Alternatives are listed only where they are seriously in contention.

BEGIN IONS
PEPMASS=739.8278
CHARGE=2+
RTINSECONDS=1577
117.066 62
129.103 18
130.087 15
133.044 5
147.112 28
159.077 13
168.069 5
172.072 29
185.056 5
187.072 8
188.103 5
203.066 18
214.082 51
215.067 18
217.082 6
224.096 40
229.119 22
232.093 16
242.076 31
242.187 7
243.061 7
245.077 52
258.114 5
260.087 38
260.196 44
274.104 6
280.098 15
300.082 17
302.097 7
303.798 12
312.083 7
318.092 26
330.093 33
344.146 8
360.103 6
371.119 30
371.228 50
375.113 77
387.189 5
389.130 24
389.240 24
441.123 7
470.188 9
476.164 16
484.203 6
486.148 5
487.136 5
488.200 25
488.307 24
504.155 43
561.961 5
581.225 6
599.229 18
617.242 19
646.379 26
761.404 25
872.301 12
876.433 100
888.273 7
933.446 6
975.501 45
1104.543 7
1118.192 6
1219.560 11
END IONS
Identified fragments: a1 117.066 | y1-H2O 129.103 | y1-NH3 130.087 | y1 147.112 | int. SA 159.077 | int. DS-H2O 185.056 | int. DS 203.066 | int. DE-CO 217.082 | int. EV 229.119 | a2 232.093 | b2-H2O 242.076 | y2-H2O 242.187 | int. DE 245.077 | b2 260.087 | y2 260.196 | int. DSA 274.104 | int. DDS-H2O 300.082 | int. DDS 318.092 | int. DEV 344.146 | int. DDE 360.103 | y3-H2O 371.228 | b3 375.113 | int. SAVE 387.189 | int. DDSA 389.130 | y3 389.240 | a4 476.164 | b4-H2O 486.148 | y4 488.307 | b4 504.155 | y6 646.379 | y7 761.404 | y8 876.433 | y9 975.501 | y10 1104.543 | y11 1219.560
Call: [Carbamidomethyl]-SDDEVDDSAVELK
Confidence: 0.70

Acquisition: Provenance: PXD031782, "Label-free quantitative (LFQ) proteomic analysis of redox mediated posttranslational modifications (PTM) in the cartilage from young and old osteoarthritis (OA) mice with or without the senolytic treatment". Sample from Mus musculus. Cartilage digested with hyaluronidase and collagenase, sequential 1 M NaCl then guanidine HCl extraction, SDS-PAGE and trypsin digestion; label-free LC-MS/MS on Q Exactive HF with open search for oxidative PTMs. Recorded for this sample: strain: C57BL/6; material: knee joint cartilage; health: osteoarthritis (anterior cruciate ligament transection). The protease used was trypsin. MS used: Q Exactive HF.